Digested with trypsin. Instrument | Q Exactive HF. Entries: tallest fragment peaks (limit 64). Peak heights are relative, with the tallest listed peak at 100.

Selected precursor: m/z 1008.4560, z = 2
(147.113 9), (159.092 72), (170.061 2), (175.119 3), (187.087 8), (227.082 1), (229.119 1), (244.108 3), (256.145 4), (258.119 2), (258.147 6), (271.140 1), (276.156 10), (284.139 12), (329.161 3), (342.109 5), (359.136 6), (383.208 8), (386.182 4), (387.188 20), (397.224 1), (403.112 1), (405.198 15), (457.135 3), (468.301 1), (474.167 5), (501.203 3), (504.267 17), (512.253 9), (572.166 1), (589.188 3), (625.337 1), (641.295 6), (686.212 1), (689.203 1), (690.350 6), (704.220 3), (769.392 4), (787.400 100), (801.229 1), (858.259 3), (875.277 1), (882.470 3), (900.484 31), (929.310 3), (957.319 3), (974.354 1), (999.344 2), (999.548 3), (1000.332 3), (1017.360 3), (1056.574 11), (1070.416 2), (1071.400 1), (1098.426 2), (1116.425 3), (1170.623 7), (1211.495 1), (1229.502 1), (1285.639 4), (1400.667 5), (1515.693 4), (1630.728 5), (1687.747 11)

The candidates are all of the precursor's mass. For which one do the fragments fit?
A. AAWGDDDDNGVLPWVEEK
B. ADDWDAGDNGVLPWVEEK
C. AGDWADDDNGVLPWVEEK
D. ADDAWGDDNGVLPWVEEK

Final answer: A, AAWGDDDDNGVLPWVEEK.

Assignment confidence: firm
Interpreted peaks: y6 at 787.400, imm. W at 159.092, y7 at 900.484, y3-H2O at 387.188, y4 at 504.267, y3 at 405.198, internal-PW at 284.139, y9 at 1056.574, y15 at 1687.747, y2 at 276.156, internal-PWVE at 512.253, y1 at 147.113, internal-PWV at 383.208, y10 at 1170.623, y2-H2O at 258.147, internal-PWVEE at 641.295, y5 at 690.350, internal-WGD at 359.136, y12 at 1400.667, y14 at 1630.728, internal-PW-CO at 256.145, b4 at 386.182, y11 at 1285.639, y6-H2O at 769.392, y13 at 1515.693, b11 at 1116.425, y7-H2O at 882.470, b10 at 1017.360, y8 at 999.548, internal-WG at 244.108, b3 at 329.161, b10-NH3 at 1000.332, b10-H2O at 999.344, b12 at 1229.502, b12-H2O at 1211.495, internal-LPW at 397.224, internal-NGV at 271.140, internal-VE at 229.119, internal-GDDD at 403.112